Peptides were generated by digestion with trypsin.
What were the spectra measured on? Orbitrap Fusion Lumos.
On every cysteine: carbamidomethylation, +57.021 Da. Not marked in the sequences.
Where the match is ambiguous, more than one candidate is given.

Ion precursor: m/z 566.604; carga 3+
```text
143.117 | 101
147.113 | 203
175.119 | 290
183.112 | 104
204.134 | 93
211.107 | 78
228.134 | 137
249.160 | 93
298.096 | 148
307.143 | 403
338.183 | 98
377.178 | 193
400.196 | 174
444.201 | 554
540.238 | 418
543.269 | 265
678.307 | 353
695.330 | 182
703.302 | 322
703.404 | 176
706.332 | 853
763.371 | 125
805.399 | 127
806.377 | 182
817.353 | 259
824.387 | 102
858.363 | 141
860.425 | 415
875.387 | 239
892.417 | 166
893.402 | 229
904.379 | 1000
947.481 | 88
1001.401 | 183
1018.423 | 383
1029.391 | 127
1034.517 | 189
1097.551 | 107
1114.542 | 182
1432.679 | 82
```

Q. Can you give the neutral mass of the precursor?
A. 1696.790 Da; that is (m/z − 1.00728) times 3.

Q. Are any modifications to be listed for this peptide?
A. No, there is none to report.

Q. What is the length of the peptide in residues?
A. 14 residues.

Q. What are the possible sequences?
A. KFEGTDQSVYVHCK (prob. 0.99)

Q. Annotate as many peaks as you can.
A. {"y(1)": 147.113, "internal HC": 298.096, "y(2)": 307.143, "internal YVH": 400.196, "y(3)": 444.201, "y(4)": 543.269, "b(6)": 678.307, "y(12)-NH3++": 703.302, "y(5)": 706.332, "y(6)": 805.399, "b(8)-H2O": 875.387, "b(8)": 893.402}

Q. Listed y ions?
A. y1, y2, y3, y4, y5 and y6.

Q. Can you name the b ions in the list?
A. b6 and b8.

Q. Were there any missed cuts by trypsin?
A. The enzyme failed to cut after K1, giving a count of 1.

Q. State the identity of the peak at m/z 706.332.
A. What appears at m/z 706.332 is y(5), namely the last 5 residues (YVHCK), charge 1+.